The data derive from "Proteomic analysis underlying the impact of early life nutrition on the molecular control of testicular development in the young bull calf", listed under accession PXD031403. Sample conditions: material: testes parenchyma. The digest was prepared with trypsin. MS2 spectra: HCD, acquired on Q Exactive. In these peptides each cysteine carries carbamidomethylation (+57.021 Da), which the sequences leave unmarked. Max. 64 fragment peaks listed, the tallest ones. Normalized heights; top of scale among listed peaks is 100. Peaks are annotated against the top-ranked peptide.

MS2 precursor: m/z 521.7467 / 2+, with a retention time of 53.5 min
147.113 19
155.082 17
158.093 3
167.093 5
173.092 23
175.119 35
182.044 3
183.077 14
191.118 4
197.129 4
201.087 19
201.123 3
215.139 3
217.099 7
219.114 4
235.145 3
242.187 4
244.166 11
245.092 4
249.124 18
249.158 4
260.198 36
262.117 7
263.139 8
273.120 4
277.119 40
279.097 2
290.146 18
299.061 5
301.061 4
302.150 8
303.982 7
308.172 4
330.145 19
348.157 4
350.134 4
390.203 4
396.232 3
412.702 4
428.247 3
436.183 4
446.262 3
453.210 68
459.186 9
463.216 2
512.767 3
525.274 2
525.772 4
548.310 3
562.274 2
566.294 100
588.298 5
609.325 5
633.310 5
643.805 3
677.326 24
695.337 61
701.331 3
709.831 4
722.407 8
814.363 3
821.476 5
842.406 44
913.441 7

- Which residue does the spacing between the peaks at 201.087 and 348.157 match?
  Gap 147.070: phenylalanine (F), residue mass 147.068.

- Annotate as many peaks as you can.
  158.093 y1-NH3+, 173.092 a2+, 175.119 y1+, 183.077 b2-H2O+, 191.118 internal AF-CO, 201.087 b2+, 219.114 internal AF, 249.124 internal FE-CO, 273.120 y2-NH3+, 277.119 internal FE, 279.097 internal YD, 290.146 y2+, 330.145 b3-H2O+, 348.157 b3+, 390.203 internal FEL, 412.702 y6-H2O++, 436.183 y3-NH3+, 453.210 y3+, 459.186 b4-H2O+, 566.294 y4+, 677.326 y5-H2O+, 695.337 y5+, 842.406 y6+, 913.441 y7+

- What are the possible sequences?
  EAFELYDR (near certain)

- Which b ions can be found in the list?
  b2 and b3.

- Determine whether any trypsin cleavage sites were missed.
  It has none.

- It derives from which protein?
  Myosin light chain 6B (MYL6B, Q148H2), residues 74 to 81.